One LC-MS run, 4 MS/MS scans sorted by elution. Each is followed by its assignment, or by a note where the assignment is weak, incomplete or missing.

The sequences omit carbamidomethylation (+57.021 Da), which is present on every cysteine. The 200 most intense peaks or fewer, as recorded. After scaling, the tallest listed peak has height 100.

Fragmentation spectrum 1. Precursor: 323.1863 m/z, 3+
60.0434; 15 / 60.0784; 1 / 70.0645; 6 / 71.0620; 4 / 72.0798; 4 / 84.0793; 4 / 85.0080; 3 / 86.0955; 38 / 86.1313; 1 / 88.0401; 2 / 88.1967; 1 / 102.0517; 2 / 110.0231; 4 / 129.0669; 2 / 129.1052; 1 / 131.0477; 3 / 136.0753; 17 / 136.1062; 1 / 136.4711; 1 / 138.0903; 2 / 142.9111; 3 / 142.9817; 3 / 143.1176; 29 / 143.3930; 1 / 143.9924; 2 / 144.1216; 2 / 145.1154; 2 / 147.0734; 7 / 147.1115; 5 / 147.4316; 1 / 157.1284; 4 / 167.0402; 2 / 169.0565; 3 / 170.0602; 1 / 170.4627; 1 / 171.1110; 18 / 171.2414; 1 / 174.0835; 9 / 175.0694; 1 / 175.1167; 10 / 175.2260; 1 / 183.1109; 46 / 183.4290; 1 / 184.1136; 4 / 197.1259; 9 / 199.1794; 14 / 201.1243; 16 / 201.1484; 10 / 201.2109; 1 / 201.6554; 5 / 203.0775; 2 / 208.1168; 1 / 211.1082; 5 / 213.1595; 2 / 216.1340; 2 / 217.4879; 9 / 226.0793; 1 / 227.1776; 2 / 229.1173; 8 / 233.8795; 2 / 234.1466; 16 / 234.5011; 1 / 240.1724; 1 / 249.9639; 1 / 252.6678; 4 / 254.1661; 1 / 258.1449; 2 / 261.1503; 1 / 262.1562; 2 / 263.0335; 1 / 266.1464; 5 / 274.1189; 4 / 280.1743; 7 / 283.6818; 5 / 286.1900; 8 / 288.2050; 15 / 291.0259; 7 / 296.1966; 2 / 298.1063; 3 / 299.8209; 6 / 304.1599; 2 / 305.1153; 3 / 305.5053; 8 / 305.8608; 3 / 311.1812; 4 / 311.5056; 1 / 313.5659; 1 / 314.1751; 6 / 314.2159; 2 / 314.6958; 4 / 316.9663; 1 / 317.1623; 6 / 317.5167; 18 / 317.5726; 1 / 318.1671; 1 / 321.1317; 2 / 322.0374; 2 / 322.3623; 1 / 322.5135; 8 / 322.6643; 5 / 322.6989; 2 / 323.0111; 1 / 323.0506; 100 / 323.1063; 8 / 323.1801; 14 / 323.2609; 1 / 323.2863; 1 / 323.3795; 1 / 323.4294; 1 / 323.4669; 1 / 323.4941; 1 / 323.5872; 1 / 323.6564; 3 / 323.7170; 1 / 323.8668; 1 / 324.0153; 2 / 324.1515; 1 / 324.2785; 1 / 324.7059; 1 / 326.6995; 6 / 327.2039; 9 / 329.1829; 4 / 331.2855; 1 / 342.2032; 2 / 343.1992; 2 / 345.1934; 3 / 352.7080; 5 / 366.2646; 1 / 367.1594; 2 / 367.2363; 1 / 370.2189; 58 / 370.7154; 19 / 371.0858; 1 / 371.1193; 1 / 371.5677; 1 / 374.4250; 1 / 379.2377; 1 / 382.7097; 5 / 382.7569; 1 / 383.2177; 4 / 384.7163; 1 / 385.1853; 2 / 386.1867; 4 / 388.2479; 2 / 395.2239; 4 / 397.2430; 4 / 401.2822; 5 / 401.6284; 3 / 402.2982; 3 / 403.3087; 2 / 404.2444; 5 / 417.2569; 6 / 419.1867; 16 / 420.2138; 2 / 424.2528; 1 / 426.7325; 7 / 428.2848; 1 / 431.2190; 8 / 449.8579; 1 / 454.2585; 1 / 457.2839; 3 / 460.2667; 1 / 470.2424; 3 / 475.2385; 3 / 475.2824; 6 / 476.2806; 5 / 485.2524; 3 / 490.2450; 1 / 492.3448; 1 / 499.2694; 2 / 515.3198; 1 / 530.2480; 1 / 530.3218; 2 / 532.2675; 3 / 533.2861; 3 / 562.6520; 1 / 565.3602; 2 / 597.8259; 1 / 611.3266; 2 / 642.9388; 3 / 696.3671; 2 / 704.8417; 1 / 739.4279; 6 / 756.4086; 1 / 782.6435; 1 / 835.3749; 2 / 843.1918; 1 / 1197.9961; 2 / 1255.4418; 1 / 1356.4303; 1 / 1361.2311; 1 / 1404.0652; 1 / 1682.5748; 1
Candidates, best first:
1. SLVDFAVSK selected as M+2 (prob. 0.80)
Annotated peaks: 183.1109 b2-H2O; 86.0955 immonium L/I; 234.1466 y2; 201.1243 b2; 60.0434 a1; 147.1115 y1; 404.2444 y4; 383.2177 y7(2+); 72.0798 immonium V; 184.1136 b2-H2O M+1; 88.0401 immonium D; 216.1340 y2-H2O; 258.1449 internal-AVS

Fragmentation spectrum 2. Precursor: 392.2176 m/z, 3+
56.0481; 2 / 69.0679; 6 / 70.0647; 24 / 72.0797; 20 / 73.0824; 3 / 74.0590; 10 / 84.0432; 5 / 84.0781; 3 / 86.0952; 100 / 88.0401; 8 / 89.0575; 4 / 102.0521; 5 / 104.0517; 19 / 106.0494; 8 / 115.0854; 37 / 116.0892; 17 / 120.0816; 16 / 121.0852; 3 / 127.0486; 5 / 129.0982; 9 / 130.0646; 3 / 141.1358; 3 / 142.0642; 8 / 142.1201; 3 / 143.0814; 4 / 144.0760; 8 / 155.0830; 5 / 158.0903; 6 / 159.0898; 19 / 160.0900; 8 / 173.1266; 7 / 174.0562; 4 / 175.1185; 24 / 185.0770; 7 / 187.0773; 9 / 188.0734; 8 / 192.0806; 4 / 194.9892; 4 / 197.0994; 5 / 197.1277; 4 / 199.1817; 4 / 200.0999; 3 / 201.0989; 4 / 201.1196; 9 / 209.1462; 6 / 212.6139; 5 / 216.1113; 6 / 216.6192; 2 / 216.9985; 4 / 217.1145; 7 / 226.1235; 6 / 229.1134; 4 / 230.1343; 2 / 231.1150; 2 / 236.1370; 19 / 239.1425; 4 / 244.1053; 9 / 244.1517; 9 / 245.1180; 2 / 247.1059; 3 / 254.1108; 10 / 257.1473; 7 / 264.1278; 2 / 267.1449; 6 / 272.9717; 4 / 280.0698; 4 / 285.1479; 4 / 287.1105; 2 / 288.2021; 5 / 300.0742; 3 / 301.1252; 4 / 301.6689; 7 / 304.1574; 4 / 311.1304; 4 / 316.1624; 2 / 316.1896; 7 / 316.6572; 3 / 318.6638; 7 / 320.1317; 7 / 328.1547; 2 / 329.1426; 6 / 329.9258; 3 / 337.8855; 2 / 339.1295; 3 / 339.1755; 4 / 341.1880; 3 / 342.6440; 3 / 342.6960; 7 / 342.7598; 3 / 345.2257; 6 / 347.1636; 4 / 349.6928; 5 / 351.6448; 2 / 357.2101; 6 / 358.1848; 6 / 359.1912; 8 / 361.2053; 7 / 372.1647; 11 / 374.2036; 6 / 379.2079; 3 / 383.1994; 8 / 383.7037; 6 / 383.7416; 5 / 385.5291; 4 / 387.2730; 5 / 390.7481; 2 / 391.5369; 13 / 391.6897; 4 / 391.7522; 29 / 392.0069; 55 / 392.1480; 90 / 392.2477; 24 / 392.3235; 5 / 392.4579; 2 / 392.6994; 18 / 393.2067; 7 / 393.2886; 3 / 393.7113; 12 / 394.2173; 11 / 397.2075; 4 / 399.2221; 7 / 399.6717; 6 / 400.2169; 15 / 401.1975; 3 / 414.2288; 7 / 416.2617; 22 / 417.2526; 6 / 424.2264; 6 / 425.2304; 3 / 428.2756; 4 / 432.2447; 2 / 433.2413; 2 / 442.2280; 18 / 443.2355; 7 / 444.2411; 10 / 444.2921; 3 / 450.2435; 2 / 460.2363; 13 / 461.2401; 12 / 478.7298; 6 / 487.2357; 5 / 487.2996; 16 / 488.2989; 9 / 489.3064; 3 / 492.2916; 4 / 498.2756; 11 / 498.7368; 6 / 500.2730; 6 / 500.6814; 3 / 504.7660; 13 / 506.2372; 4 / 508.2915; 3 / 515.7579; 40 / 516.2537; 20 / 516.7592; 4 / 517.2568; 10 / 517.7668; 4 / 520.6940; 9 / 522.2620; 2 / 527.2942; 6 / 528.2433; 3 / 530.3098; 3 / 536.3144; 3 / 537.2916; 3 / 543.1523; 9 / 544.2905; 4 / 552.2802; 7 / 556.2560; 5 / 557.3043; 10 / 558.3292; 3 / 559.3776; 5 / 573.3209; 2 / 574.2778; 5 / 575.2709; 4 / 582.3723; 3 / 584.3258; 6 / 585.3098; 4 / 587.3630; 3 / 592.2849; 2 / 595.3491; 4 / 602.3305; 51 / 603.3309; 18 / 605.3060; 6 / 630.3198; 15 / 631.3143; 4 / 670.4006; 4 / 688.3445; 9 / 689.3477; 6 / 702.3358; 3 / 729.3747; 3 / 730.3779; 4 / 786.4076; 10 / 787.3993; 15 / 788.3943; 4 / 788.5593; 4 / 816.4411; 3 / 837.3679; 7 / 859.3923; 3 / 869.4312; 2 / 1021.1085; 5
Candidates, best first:
1. ISGTTIDAQLR (prob. 0.99)
Annotated peaks: 86.0952 immonium L/I; 602.3305 y5; 175.1185 y1; 416.2617 y3; 603.3309 y5 M+1; 442.2280 b5-H2O; 487.2996 y4; 400.2169 y7-NH3(2+); 460.2363 b5; 74.0590 immonium T; 201.1196 b2; 688.3445 b7; 244.1517 y4(2+); 488.2989 y4 M+1; 359.1912 b4; 88.0401 immonium D; 301.6689 y5(2+); 173.1266 a2; 443.2355 b5-H2O M+1; 158.0903 y1-NH3; 584.3258 y5-H2O; 689.3477 b7 M+1; 84.0432 immonium Q-NH3; 288.2021 y2; 349.6928 y6-NH3(2+); 816.4411 y7; 489.3064 y4 M+2; 432.2447 a5; 450.2435 y8-H2O(2+); 869.4312 b9-H2O; 573.3209 b6

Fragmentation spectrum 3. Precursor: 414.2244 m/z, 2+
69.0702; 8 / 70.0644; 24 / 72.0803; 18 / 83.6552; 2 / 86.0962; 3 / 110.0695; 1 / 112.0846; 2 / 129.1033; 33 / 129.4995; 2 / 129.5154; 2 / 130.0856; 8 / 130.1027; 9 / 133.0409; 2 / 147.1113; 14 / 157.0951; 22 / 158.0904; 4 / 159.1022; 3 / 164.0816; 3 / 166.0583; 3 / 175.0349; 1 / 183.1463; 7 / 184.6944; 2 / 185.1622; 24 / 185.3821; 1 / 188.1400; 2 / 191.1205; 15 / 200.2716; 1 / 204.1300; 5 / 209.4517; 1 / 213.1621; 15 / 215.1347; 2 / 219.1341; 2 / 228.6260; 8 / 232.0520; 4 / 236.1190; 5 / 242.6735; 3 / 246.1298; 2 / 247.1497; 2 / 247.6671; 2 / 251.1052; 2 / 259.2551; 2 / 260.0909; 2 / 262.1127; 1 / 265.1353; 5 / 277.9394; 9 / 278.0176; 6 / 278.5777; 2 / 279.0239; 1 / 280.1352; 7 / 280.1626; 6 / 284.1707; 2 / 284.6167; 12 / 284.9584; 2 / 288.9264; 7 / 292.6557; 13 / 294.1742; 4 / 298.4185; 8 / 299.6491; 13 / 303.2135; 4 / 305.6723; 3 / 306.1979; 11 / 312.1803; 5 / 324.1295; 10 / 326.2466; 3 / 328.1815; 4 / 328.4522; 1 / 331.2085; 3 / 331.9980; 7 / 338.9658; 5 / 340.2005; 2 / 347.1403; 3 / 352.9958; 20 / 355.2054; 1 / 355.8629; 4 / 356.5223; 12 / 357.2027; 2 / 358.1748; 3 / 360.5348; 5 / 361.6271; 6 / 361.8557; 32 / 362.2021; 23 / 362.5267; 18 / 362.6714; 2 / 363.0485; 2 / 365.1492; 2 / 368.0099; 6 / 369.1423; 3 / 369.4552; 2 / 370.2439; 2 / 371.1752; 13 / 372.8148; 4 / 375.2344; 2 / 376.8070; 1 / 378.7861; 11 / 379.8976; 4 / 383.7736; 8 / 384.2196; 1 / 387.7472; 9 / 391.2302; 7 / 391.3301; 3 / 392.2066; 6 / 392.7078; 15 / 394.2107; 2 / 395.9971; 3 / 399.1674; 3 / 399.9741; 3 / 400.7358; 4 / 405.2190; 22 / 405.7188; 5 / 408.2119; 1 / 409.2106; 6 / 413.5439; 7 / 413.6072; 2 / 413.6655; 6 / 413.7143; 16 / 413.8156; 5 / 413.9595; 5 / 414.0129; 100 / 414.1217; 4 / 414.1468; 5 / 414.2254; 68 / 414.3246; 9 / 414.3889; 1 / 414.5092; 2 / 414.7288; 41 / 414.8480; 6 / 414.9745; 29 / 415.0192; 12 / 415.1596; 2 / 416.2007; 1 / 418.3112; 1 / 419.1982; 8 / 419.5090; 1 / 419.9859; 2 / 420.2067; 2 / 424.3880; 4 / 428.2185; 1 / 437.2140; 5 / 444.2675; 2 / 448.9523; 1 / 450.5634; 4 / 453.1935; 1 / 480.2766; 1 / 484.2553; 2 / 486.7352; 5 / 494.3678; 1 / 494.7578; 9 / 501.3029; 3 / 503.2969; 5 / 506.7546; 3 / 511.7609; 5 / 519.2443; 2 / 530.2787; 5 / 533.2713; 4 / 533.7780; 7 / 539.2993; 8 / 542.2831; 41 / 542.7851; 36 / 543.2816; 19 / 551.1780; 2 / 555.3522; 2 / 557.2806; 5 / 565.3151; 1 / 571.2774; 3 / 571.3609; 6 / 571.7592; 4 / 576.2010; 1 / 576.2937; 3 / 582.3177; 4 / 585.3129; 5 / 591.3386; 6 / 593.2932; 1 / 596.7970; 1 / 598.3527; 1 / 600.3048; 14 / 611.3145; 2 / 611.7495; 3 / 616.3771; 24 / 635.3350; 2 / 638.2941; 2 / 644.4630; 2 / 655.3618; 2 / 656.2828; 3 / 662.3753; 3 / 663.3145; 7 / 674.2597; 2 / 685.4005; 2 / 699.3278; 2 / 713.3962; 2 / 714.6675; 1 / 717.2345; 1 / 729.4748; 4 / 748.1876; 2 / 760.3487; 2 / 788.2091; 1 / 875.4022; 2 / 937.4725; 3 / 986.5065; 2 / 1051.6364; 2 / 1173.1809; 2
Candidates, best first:
1. (fo)-HASIPFK (prob. 0.40)
Annotated peaks: 70.0644 immonium P; 405.2190 prec-H2O(2+); 147.1113 y1; 324.1295 b3; 130.0856 y1-NH3; 419.1982 b4-H2O; 663.3145 b6-H2O; 391.2302 y3; 591.3386 y5; 405.7188 prec-H2O(2+) M+1; 437.2140 b4; 294.1742 y2; 166.0583 b1; 86.0962 immonium L/I; 662.3753 y6; 110.0695 immonium H

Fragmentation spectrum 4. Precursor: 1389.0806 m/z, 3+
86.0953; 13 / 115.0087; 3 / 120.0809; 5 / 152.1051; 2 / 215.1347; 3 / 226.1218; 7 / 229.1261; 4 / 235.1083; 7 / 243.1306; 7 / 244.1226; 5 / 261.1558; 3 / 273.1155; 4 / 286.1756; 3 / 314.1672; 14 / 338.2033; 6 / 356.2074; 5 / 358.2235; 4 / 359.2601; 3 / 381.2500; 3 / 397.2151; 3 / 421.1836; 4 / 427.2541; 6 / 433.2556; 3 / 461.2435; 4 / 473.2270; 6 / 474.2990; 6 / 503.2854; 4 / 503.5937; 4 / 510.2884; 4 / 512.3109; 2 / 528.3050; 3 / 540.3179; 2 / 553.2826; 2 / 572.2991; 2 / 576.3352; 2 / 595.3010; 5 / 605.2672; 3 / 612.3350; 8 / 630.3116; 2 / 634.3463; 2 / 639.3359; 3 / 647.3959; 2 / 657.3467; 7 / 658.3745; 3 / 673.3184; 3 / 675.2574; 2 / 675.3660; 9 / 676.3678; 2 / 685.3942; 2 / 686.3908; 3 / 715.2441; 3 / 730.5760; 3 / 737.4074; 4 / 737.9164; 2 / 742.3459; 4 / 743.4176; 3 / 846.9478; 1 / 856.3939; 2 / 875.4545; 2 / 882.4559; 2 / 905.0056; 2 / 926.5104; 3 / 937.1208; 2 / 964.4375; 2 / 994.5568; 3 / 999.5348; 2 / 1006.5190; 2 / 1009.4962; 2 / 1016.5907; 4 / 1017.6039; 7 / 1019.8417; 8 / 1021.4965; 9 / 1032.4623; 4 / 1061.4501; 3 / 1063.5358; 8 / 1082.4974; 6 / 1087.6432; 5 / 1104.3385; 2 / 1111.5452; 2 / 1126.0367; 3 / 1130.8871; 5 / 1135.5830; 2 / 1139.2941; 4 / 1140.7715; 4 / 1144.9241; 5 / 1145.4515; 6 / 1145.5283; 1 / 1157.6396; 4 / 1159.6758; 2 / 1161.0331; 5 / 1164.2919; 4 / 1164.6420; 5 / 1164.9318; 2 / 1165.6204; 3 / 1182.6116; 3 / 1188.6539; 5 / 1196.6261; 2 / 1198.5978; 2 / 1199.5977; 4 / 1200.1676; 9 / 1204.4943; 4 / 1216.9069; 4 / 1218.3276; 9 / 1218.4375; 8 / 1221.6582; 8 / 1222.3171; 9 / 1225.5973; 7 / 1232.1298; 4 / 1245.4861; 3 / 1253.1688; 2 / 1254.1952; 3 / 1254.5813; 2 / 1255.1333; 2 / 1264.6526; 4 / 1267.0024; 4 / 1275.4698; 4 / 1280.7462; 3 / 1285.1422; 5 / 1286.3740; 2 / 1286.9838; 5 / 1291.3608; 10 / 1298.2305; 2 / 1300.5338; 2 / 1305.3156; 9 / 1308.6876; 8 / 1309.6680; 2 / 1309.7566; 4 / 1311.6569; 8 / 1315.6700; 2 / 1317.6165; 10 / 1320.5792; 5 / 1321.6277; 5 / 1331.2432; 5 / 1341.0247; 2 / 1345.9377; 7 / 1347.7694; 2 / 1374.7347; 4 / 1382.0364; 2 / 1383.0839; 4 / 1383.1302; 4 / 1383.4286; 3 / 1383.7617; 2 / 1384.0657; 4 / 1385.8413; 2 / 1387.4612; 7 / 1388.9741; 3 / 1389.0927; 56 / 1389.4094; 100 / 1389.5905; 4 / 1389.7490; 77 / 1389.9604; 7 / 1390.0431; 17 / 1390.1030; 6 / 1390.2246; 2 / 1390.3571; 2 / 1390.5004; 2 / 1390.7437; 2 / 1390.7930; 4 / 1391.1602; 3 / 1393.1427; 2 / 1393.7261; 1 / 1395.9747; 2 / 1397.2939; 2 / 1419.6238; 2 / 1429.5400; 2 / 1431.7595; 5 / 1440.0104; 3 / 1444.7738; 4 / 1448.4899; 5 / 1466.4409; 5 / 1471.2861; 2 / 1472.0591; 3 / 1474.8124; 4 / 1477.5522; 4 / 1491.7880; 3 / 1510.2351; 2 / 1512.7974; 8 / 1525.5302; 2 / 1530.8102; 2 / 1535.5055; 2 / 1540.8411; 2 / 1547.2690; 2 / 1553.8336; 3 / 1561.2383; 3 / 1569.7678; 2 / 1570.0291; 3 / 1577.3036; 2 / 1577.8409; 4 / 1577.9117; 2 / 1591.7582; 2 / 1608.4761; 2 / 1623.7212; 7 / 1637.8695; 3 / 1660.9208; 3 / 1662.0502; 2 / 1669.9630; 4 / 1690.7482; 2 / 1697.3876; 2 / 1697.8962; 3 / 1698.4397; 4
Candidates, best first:
1. ELLFTAPGALQYLSGVILFEETLYQSTAAGKPFVEVLK + a sodium ion in place of a proton (+21.982 Da) (site open) (prob. 0.40)
Annotated peaks: 86.0953 immonium L/I; 675.3660 b6; 1512.7974 y27(2+); 243.1306 b2; 657.3467 b6-H2O; 338.2033 b3-H2O; 1087.6432 y10; 120.0809 immonium F; 503.2854 b4; 1383.0839 prec-H2O(3+); 1374.7347 y25(2+); 1474.8124 y14; 1016.5907 y9; 1383.4286 prec-H2O(3+) M+1; 1697.8962 y31(2+) M+1; 359.2601 y3; 215.1347 a2; 1637.8695 y15; 926.5104 y17(2+); 1383.7617 prec-H2O(3+) M+2; 1253.1688 y22(2+); 1697.3876 y31(2+); 676.3678 b6 M+1; 882.4559 b9-H2O; 1196.6261 y21(2+)

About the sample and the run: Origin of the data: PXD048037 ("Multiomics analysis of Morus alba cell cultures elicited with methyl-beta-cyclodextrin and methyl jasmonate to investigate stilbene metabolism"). Origin (species): Morus alba. Conditions of this sample: material: suspension culture cells; extract: total protein, phenol extraction, tryptic digest; time: 72 h. For digestion, trypsin was used. Precursors were fragmented using CID; instrument: 6550 iFunnel Q-TOF LC/MS.